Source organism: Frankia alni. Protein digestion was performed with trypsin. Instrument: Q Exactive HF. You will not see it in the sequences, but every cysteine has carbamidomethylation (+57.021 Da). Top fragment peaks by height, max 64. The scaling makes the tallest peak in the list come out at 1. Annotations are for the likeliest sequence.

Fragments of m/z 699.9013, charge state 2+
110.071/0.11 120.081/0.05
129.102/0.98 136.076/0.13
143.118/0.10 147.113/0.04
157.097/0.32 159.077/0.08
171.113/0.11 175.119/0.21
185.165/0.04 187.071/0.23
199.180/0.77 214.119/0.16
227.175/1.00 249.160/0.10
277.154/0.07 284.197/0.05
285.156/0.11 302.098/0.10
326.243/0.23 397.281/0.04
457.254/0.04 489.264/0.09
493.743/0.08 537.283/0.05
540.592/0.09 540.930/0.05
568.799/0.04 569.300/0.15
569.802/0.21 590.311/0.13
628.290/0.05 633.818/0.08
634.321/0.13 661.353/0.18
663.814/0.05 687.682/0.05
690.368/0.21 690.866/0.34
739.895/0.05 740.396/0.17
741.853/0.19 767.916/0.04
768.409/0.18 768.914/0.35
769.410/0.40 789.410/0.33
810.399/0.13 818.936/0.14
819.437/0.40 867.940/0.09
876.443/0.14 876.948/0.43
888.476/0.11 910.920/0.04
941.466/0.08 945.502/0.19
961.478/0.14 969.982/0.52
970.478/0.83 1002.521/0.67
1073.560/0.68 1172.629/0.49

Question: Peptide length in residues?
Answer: The peptide is 15 residues long.

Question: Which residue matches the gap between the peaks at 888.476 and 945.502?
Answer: Peak-to-peak difference 57.026; matches glycine (G), residue mass 57.021.

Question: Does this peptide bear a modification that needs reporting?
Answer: Nope.

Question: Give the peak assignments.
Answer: 147.11 y1; 489.26 y5; 590.31 y6; 661.35 y7; 789.41 y8; 888.48 y9; 945.50 y10; 1002.52 y11; 1073.56 y12; 537.28 y12^2; 1172.63 y13; 227.18 b2; 326.24 b3; 397.28 b4; 129.10 y1-H2O; 199.18 a2; 214.12 int(GGV); 284.20 int(IVA); 285.16 int(GVQ)

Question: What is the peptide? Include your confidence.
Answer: IIVAGGVQATSTGPK
Estimated probability: 99%

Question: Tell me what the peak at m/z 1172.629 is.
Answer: m/z 1172.629 is assigned as y13, that is, the last 13 residues (VAGGVQATSTGPK), charge 1+.

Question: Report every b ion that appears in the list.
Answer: b2, b3 and b4.

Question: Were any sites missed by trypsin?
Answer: None.

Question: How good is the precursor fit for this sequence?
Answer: m/z calculated: 699.9012. Resulting error: +0.2 ppm.